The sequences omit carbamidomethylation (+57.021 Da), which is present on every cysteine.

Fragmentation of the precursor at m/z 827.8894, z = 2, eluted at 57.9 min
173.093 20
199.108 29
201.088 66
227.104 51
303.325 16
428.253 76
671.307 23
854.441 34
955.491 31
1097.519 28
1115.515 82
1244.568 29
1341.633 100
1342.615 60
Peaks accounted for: {"y7": 854.441, "y8 +T": 955.491, "y9 +C": 1115.515, "y10 +E": 1244.568, "y11 +P": 1341.633, "y11 2+": 671.307, "b2 +AE": 201.088, "y9-H2O": 1097.519, "a2": 173.093, "internal-PE-CO": 199.108, "internal-PE": 227.104}
First choice: AELPECTSSQTLYR 0.90
PTMs: only the fixed ones
Molecular formula: C69H111N19O26S
Monoisotopic mass: 1653.7668 Da
Precursor error: -1.6 ppm
Matched intensity: 76%
Bonds covered: 6 of 13
Protein match: LNR domain-containing protein (THAPSDRAFT_21411, B8BV55)
Precursor neutral mass: 1653.764 Da
Order taken from the database: A1-E2, S8-R14

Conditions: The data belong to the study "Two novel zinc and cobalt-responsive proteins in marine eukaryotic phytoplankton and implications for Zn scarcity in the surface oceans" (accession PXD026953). The study asks how marine diatoms respond at the proteome level to scarce zinc and cobalt, and identifies two Zn/Co responsive proteins (ZCRP-A and ZCRP-B). In this dataset, Thalassiosira pseudonana cultures grown with added zinc (no cobalt) or with a range of added cobalt (no zinc) were analysed by label-free global proteomics. Conditions of this sample: organism: Thalassiosira pseudonana; strain: CCMP1335; material: whole cells; treatment: cobalt added (no zinc); time: log phase; medium: EDTA-buffered trace metal seawater medium. Digestion was done with trypsin. Instrument used: Q Exactive.